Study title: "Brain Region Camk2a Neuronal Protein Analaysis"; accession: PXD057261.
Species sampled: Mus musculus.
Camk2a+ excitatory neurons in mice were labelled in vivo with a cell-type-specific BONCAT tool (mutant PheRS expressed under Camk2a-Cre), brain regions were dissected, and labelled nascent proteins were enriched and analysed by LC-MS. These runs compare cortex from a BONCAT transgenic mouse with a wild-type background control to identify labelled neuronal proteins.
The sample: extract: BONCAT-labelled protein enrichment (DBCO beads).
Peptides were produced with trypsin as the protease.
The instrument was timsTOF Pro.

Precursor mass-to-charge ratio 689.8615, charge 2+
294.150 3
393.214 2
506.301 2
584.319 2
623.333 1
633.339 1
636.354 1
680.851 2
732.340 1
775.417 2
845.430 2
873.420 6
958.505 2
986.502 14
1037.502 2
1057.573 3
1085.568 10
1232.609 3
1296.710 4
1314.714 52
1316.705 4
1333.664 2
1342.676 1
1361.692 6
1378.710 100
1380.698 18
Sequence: PNDNRYLLVM[+15.9949]K (prob. 99%)
Molecular formula: C60H99N17O18S | Error: +0.7 ppm | Share of listed intensity explained: 61% | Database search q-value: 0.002 | Taxon: Mus musculus | Neutral mass: 1377.708 Da | Stretches of unproven order: P1-N2, D3-L7
Peaks accounted for: y_2 (294.150), y_3 (393.214), y_4 (506.301), y_9(2+) (584.319), b_7 (873.420), b_8 (986.502), b_9 (1085.568), b_10 (1232.609), a_7 (845.430), a_8 (958.505), a_9 (1057.573), precursor-H2O(2+) (680.851), precursor (1378.710)